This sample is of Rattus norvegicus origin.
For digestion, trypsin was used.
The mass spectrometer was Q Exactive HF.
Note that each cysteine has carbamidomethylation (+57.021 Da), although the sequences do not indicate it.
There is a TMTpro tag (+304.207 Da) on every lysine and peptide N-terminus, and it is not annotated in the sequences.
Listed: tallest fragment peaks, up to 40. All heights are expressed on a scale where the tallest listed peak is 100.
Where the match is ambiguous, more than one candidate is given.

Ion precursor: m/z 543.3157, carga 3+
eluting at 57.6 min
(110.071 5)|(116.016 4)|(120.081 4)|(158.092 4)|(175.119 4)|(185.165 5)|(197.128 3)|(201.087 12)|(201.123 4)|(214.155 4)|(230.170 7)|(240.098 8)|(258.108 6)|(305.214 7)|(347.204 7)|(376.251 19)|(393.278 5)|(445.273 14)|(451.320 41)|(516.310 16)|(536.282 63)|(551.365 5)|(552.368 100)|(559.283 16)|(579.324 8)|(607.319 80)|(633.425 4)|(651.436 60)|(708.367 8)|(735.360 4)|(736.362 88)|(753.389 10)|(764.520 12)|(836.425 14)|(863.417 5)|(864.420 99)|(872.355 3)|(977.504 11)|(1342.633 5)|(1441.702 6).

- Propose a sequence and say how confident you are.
  ACAEQIVTK
Reliability: firm
Also possible: n/a

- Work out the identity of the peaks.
  451.320 is y1 | 552.368 is y2 | 651.436 is y3 | 764.520 is y4 | 376.251 is b1 | 536.282 is b2 | 607.319 is b3 | 736.362 is b4 | 864.420 is b5 | 977.504 is b6 | 633.425 is y3-18 | 579.324 is a3 | 708.367 is a4 | 836.425 is a5 | 201.087 is int. AE | 201.123 is int. VT | 240.098 is int. EQ-18 | 258.108 is int. EQ | 305.214 is tag ion

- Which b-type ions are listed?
  b1, b2, b3, b4, b5 and b6.

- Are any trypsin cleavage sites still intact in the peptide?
  No, none.

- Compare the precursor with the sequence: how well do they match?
  m/z calculated: 543.3160. Resulting error: -0.5 ppm.

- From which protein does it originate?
  Rho guanine nucleotide exchange factor 12 (Arhgef12, Q5BMA6), residues 517 to 525.